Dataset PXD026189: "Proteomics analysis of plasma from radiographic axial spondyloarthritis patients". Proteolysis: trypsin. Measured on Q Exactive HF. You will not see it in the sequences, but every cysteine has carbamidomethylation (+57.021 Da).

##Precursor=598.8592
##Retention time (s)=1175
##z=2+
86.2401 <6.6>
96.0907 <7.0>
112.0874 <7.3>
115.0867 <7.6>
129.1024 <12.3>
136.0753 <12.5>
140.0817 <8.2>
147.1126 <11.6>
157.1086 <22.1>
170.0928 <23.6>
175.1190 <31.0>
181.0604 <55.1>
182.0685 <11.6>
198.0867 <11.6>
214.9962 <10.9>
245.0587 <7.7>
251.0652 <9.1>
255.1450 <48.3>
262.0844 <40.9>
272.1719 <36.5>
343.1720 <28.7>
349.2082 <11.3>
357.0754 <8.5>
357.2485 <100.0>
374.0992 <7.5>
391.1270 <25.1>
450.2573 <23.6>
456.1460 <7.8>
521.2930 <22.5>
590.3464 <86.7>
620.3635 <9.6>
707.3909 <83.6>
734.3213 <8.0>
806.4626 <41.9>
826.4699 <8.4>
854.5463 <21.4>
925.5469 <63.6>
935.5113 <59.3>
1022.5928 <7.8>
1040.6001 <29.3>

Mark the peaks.
- y1 +R, 175.12
- y2 +P, 272.17
- y7, 854.55
- y9 +GE, 1040.60
- b3 +RGE, 343.17
- b7, 826.47
- b8 +V, 925.55
- b9 +P, 1022.59
- y1-18, 157.11
- y2-17, 255.15
- prec-17^2, 590.35
- Imm-R-17, 112.09

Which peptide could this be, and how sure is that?
RGEKELLVPR, 99%

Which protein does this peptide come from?
Alpha-1B-glycoprotein (A1BG, P04217), residues 245 to 254.

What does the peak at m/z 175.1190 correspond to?
The peak at m/z 175.1190 belongs to y1, i.e. the last residue (R), charge 1+.